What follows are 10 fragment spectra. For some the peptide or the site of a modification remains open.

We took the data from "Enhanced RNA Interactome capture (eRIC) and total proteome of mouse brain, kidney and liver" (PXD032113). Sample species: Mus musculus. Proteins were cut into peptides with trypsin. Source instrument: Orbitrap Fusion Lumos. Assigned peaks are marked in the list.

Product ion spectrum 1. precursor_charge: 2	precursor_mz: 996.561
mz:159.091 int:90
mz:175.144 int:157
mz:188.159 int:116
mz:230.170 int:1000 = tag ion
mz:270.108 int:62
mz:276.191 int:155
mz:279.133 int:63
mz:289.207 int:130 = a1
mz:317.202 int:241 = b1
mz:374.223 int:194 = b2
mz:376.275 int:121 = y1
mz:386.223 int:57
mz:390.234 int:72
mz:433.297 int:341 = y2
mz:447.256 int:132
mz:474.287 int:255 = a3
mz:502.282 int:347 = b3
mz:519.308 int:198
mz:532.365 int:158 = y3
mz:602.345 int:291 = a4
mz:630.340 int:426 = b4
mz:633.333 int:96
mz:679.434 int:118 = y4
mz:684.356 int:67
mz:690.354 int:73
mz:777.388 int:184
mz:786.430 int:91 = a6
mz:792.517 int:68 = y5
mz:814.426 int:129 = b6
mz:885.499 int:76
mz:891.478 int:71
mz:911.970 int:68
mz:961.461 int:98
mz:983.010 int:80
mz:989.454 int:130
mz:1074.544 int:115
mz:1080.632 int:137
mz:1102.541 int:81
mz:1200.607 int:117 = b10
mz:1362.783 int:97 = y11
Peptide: [TMT6plex]-SGQQPSVGTEIFVGK[TMT6plex], 0.99
Termini: one end was not made by the enzyme

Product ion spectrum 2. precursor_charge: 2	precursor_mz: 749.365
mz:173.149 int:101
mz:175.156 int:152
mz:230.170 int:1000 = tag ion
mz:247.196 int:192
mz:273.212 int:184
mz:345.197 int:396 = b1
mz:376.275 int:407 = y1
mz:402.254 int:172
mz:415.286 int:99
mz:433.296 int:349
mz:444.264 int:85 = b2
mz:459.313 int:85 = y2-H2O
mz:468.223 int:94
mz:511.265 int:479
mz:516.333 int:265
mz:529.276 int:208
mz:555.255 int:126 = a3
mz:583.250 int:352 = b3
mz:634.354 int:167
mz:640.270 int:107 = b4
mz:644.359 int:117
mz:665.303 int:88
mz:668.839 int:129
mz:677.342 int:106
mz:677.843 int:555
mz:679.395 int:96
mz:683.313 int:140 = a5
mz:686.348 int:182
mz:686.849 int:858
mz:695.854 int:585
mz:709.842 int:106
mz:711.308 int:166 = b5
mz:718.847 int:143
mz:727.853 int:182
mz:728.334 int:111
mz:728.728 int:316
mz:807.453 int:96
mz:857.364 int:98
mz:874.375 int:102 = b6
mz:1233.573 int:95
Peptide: [TMT6plex]-DVDGAYM[Oxidation]TK[TMT6plex] + an aluminium ion in place of three protons (+23.958 Da) (site open), 0.90

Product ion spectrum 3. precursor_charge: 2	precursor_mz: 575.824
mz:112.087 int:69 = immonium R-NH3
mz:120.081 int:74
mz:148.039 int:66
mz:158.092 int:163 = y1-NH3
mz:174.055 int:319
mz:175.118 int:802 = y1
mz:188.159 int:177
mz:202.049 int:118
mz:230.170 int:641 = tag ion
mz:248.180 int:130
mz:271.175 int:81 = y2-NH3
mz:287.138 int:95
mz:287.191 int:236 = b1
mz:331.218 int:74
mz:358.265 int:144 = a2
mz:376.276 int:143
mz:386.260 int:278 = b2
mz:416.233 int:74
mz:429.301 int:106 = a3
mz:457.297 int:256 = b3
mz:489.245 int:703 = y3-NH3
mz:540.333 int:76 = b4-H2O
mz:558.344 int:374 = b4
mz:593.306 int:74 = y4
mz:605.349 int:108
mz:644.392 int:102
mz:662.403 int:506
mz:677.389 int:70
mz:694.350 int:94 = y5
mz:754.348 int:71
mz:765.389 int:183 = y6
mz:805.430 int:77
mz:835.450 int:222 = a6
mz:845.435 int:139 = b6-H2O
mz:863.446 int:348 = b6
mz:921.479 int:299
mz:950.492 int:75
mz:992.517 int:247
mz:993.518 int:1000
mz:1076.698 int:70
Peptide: [TMT6plex]-GVATSW[Dioxidation]LR, 0.90

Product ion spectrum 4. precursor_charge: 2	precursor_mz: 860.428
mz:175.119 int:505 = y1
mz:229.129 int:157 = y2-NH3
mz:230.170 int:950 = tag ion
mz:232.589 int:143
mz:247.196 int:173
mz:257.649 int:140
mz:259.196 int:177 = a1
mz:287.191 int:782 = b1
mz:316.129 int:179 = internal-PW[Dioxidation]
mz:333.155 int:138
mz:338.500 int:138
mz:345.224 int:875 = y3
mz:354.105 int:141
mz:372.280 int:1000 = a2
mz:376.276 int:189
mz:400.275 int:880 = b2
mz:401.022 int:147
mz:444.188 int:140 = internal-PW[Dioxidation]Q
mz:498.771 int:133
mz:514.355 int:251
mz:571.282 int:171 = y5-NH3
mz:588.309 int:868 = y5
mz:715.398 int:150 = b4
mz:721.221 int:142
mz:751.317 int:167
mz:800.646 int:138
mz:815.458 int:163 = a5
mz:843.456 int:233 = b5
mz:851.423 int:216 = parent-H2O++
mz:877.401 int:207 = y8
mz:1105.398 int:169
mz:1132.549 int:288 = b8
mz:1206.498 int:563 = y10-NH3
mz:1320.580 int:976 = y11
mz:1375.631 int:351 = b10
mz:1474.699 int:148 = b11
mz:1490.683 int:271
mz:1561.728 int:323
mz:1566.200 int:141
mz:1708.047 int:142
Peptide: [TMT6plex]-GLPW[Dioxidation]QSSDQDVAR, 0.90

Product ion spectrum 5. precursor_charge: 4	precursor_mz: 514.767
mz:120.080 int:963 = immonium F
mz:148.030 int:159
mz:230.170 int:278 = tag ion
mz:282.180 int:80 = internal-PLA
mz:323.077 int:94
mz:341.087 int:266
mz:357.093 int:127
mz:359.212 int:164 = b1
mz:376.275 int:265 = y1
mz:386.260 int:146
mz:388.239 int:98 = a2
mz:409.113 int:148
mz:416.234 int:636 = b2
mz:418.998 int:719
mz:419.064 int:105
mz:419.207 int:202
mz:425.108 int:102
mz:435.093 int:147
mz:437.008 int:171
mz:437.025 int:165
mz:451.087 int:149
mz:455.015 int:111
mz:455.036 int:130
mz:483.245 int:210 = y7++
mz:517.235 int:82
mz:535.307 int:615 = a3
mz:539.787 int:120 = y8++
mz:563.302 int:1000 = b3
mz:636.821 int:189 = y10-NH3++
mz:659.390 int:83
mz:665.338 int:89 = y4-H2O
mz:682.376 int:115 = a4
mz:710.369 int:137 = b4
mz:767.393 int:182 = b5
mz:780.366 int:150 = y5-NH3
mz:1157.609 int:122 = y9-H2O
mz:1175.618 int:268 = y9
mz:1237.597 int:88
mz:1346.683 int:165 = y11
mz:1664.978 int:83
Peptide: [TMT6plex]-EGFFGNPLAPNPADK[TMT6plex], carrying an aluminium ion in place of three protons (+23.958 Da) at an undetermined site, 0.90

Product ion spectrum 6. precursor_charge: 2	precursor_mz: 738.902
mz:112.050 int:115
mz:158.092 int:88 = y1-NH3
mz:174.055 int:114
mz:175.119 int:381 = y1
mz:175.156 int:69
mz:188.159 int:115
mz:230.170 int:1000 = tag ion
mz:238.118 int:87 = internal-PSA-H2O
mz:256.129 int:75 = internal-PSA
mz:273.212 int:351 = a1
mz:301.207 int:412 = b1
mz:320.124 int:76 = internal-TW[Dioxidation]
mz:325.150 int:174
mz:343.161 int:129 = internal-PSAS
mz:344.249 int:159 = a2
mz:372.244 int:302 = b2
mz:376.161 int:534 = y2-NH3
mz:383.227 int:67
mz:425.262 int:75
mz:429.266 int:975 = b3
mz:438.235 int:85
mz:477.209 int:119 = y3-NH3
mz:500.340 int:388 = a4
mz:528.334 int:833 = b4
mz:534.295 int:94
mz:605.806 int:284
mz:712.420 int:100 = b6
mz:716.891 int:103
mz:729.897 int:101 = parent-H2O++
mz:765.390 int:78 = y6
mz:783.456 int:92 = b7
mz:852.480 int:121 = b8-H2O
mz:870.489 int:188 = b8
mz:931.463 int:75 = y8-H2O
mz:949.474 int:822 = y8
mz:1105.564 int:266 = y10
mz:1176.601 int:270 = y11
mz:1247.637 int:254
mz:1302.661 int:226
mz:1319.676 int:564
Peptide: [TMT6plex]-AAGVPSASITW[Dioxidation]R, 0.90

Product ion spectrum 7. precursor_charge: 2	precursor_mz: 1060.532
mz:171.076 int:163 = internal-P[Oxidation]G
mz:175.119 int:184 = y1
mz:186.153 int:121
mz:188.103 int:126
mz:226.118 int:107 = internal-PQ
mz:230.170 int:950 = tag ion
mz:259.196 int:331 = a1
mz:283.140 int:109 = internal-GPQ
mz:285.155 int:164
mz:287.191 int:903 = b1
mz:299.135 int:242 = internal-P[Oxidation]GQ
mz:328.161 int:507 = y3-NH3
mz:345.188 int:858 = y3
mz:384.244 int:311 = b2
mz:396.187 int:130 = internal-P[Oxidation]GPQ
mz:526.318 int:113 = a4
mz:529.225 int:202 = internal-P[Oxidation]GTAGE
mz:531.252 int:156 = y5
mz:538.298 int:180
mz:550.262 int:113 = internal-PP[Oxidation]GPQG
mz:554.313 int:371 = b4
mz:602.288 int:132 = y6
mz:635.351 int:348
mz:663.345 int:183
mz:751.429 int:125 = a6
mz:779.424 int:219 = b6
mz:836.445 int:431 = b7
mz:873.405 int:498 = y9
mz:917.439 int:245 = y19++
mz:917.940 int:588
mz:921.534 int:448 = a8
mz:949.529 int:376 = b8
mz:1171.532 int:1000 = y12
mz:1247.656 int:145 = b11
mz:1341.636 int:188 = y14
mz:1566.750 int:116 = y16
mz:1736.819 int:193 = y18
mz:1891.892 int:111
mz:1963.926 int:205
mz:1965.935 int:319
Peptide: [TMT6plex]-GPP[Oxidation]GPQGLP[Oxidation]GQP[Oxidation]GTAGEP[Oxidation]GR, 0.75

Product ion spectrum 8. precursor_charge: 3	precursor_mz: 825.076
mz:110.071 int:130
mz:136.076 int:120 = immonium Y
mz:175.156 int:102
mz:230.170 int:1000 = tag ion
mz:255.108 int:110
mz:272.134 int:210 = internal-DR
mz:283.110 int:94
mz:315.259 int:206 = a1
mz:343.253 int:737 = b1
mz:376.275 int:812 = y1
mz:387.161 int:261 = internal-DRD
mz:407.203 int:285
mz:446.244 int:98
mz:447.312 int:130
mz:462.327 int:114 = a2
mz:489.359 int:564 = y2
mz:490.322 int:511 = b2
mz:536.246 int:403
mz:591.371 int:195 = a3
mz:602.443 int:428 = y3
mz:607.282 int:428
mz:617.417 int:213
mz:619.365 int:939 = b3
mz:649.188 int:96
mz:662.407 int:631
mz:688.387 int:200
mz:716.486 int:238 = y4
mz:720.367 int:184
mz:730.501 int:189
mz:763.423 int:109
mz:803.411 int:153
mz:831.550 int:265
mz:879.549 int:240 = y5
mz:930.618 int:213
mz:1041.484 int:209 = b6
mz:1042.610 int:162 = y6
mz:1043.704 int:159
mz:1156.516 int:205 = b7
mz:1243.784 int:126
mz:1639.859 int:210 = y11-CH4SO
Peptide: [TMT6plex]-LFEC[Trioxidation]DRDQM[Oxidation]YYNLLK[TMT6plex], 0.85

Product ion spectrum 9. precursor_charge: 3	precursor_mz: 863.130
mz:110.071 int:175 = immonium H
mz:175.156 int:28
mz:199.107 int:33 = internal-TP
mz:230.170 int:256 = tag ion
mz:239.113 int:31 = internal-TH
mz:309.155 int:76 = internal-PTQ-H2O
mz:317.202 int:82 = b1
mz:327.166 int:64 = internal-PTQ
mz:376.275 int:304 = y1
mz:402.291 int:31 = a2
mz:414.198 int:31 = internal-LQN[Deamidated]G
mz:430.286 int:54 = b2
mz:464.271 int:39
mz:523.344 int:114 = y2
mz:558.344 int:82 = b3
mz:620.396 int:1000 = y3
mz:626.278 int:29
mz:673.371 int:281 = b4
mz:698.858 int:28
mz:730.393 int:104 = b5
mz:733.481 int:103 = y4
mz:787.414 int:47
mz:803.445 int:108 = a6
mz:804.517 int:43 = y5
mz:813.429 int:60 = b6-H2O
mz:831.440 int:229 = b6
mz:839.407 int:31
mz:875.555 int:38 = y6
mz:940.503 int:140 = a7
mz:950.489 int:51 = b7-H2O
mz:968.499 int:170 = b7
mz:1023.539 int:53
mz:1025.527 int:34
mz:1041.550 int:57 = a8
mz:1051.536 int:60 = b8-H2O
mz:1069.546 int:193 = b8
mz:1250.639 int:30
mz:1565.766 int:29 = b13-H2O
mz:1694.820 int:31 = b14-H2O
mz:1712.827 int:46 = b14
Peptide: [TMT6plex]-SLQN[Deamidated]GTHTPTQSTEAAIPFK[TMT6plex], 0.99

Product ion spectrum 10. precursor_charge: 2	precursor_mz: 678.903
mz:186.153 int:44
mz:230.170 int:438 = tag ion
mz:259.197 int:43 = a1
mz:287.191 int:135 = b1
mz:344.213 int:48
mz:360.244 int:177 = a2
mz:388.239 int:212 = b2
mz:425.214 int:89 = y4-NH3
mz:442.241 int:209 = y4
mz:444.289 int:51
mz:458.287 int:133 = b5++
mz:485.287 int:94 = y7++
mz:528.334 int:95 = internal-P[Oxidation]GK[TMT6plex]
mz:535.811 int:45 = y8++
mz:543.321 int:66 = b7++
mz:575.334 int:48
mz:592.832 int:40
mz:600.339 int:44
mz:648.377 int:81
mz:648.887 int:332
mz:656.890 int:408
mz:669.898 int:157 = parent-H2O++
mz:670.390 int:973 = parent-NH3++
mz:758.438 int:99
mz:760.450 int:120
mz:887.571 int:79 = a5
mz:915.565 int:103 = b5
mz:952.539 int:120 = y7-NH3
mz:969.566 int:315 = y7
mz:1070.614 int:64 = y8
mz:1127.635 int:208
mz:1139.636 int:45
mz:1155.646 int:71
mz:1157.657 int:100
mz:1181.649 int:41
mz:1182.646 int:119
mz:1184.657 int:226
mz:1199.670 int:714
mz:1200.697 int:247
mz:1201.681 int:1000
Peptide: [TMT6plex]-GTP[Oxidation]GK[TMT6plex]P[Oxidation]GPR, 0.55